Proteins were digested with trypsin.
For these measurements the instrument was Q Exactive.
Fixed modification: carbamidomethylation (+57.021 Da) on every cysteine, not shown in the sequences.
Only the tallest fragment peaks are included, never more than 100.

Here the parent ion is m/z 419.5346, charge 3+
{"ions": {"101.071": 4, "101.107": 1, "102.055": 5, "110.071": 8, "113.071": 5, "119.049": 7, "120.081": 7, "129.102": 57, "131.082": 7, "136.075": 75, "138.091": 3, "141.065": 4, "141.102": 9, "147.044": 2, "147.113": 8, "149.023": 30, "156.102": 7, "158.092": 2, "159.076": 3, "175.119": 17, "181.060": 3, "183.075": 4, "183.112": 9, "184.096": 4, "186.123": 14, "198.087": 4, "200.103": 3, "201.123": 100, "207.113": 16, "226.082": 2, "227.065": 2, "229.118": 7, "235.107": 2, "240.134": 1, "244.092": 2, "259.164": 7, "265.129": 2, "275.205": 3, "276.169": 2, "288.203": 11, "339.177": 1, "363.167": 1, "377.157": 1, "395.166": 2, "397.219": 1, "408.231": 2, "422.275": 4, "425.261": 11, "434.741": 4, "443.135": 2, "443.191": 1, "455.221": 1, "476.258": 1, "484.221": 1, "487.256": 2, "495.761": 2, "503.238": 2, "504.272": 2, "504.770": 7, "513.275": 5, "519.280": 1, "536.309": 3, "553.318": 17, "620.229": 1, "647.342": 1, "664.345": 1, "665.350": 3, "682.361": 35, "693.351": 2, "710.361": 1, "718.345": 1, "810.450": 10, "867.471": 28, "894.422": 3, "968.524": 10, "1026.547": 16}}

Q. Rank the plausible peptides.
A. YAQDNENFKK (confidence 0.99)

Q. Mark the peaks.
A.
y1 +K	147.113
y2 +K	275.205
y3 +F	422.275
y4 +N	536.309
y5 +E	665.350
y7 +DN	894.422
b2 +YA	235.107
b3 +Q	363.167
y1-H2O	129.102
y4-NH3	519.280
y5-H2O	647.342
y8-NH3++	503.238
a2	207.113
Imm-Q	101.071
Imm-K	101.107
Imm-E	102.055
Imm-F	120.081
Imm-Y	136.075
Probably mixed in: DLGTGKEQHIR (3+, m/z 418.56): y1 175.119, b2 229.118, y2 288.203, y3 425.261, y4 553.318, y5 682.361, y6 810.450, y7 867.471, y8 968.524